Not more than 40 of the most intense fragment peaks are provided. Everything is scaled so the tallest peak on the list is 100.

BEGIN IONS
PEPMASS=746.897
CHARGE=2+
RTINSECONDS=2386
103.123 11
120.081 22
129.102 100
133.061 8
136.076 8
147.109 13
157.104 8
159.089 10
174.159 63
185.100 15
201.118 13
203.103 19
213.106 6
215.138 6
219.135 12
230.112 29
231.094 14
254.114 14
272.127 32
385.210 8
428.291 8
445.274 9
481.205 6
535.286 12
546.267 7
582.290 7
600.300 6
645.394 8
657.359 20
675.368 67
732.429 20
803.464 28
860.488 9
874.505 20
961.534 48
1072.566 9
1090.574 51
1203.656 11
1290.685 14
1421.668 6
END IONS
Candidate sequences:
* TTSIESAASSLNALK (prob. 0.99)
Share of listed intensity explained: 52%
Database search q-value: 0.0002
Precursor neutral mass: 1491.779 Da
Fragment annotation:
445.274,y4
645.394,y6
732.429,y7
803.464,y8
874.505,y9
961.534,y10
1090.574,y11
1203.656,y12
1290.685,y13
203.103,b2
129.102,y1-H2O
1072.566,y11-H2O
272.127,b3-H2O
385.210,b4-H2O
230.112,SAA internal

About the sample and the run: Cleavage enzyme: trypsin.